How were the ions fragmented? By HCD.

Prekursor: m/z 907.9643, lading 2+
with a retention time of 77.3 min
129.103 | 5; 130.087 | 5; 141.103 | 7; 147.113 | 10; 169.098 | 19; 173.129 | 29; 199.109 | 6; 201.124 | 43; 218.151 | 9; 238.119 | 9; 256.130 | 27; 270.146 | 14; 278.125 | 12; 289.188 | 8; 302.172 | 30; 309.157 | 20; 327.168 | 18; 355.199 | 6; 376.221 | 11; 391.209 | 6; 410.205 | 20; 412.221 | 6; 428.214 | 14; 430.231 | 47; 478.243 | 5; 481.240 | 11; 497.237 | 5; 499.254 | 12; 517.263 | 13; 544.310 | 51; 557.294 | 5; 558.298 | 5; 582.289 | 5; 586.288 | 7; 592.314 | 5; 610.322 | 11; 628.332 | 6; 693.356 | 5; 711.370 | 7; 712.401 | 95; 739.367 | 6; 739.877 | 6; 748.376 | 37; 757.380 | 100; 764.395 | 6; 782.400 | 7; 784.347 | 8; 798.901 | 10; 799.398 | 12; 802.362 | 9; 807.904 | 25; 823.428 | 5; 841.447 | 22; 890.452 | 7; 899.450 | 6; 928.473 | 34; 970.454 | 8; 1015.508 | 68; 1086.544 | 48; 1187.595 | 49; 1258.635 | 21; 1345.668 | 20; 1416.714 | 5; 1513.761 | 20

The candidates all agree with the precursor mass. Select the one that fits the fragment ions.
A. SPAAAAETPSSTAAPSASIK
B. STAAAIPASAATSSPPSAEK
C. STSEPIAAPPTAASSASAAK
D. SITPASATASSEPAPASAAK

The answer is D.

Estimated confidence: 0.99
Fragment annotation: 757.380 is y17^2+ | 712.401 is y8 | 1015.508 is y11 | 544.310 is y6 | 1187.595 is y13 | 1086.544 is y12 | 430.231 is y5-NH3 | 201.124 is b2 | 748.376 is y17-H2O^2+ | 928.473 is y10 | 302.172 is b3 | 173.129 is a2 | 256.130 is internal PAS | 807.904 is y18^2+ | 841.447 is y9 | 1258.635 is y14 | 1345.668 is y15 | 1513.761 is y17 | 169.098 is internal PA | 327.168 is internal PASA | 428.214 is internal PASAT | 270.146 is internal TPA | 799.398 is y18-NH3^2+ | 499.254 is y11-H2O^2+ | 376.221 is y4 | 610.322 is b7-H2O | 147.113 is y1 | 798.901 is y18-H2O^2+ | 238.119 is internal PAS-H2O | 218.151 is y2 | 289.188 is y3 | 141.103 is internal PA-CO | 711.370 is b8-H2O | 782.400 is b9-H2O | 628.332 is b7 | 199.109 is internal TP | 899.450 is precursor-NH3^2+ | 1416.714 is y16 | 823.428 is y9-H2O | 557.294 is b6 | 130.087 is y1-NH3 | 129.103 is y1-H2O